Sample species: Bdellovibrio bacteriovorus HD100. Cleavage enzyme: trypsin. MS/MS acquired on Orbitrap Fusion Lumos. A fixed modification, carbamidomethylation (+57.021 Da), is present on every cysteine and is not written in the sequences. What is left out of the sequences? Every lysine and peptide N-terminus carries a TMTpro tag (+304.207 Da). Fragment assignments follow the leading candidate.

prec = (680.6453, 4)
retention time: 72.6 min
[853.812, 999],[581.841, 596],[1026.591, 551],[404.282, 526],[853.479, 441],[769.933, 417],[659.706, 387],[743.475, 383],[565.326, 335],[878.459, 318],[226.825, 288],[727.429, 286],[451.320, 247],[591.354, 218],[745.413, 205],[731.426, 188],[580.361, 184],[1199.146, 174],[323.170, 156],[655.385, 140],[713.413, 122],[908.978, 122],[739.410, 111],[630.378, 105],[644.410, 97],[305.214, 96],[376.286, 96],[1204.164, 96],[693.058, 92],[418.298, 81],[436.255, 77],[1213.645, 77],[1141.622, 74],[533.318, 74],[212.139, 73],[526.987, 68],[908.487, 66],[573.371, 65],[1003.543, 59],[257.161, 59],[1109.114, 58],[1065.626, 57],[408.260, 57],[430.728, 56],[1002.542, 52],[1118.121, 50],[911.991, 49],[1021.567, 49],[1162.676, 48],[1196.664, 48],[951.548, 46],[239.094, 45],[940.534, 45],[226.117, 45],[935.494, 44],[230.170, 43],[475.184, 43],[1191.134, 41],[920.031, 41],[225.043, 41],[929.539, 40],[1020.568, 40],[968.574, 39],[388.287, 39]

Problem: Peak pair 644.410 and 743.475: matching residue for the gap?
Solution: Observed 99.065, residue mass 99.068, matched to valine (V).

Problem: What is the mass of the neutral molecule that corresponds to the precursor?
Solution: 2718.552 Da. Working: subtract the proton mass 1.00728 from the m/z, then multiply by 4.

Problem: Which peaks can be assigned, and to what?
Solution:
257.161: y2-NH3
305.214: cleaved tag
418.298: b1
526.987: b8³⁺
565.326: b9³⁺
573.371: y5
591.354: b5²⁺
644.410: y6
655.385: b6²⁺
659.706: b12³⁺
743.475: y7
745.413: b15³⁺
769.933: y14²⁺
929.539: y9
935.494: y17²⁺
1026.591: y10
1109.114: b15-NH3²⁺
1141.622: y11

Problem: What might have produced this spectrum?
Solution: LKSEDQLRDPADVASLVVR
Confidence in the match: near certain
Another precursor seems to contribute: VPETM[Oxidation]PPQLFEK/3 at m/z 680.72, with y1 451.320, y2 580.361, b3 630.378, y3 727.429, b4 731.426, b5 878.459, y5 968.574, y6 1065.626, y7 1162.676